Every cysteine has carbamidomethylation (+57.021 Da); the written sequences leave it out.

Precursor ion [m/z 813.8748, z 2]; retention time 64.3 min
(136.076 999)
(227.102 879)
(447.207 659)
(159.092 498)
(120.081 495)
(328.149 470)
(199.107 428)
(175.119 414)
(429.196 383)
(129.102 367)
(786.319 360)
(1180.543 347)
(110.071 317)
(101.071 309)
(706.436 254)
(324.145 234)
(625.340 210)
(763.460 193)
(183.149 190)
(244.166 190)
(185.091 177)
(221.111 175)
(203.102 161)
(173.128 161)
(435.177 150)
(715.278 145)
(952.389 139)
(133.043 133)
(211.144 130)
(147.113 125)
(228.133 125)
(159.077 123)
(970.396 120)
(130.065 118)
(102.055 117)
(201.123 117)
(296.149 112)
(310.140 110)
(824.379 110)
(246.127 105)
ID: HWEFDAPSPLPETT
Match confidence: 0.90
Other possibilities: -
Modified residues: none
Theoretical neutral mass: 1625.7362 Da
Precursor mass error: -0.7 ppm
Matched intensity: 63%
Cleavages seen: 6 of 13
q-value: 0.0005
Organism: Homo sapiens
Observed mass: 1625.735 Da
Specificity: one end was not made by the enzyme
Order not shown by the fragments: H1-W2, E3-D5, P7-S8, P9-L10, P11-E12
Marked peaks:
221.11,y2+
447.21,y4+
324.15,b2+
715.28,b5+
786.32,b6+
970.40,b8+
1180.54,b10+
102.06,y1-H2O+
203.10,y2-H2O+
429.20,y4-H2O+
435.18,b3-H2O+
952.39,b8-H2O+
296.15,a2+
183.15,int(PL-CO)
185.09,int(PS)
199.11,int(PE-CO)
211.14,int(PL)
227.10,int(PE)
310.14,int(PET-H2O)
328.15,int(PET)
110.07,imm H
120.08,imm F
159.09,imm W

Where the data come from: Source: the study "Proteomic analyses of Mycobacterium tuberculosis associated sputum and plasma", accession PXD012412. The study's record names Mycobacterium tuberculosis and Homo sapiens. The sample: extract: FASP tryptic digest. The proteins were cleaved with trypsin. Recorded with HCD fragmentation (instrument: Q Exactive).